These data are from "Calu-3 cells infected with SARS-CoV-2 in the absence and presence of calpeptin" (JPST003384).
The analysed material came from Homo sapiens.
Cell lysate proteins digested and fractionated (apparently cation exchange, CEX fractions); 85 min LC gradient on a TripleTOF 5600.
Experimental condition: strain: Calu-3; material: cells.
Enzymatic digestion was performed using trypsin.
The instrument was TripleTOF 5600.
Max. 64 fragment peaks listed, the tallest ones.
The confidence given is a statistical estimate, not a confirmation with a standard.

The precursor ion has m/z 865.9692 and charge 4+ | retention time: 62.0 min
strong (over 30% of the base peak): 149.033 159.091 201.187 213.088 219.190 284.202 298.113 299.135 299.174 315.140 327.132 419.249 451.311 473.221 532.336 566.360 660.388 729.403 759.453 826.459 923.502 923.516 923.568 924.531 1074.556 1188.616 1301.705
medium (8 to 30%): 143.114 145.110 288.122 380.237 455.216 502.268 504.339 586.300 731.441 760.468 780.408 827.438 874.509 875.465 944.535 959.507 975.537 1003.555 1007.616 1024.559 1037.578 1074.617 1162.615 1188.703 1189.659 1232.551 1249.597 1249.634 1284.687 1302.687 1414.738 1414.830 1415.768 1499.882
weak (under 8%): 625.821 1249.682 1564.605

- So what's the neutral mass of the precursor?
  The value is 3459.848 Da, the product of (m/z − 1.00728) and 4.

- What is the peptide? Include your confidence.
  [+304.2054]-NIQVDEANLLTWQGLIVPDNPPYDK[+304.2054] - firm, 99%

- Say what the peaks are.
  {"451.311": "y1", "729.403": "y3", "826.459": "y4", "923.516": "y5", "1249.634": "y8", "419.249": "b1", "532.336": "b2", "660.388": "b3", "759.453": "b4", "874.509": "b5", "1003.555": "b6", "1074.556": "b7", "1188.616": "b8", "1301.705": "b9", "1284.687": "b9-NH3", "504.339": "a2", "975.537": "a6", "213.088": "int PD", "159.091": "imm W"}

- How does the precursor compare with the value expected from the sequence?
  The calculated m/z comes out at 865.9698, for an error of -0.6 ppm.

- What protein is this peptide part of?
  Ubiquitin-conjugating enzyme E2 L3 (UBE2L3, P68036), residues 24 to 48.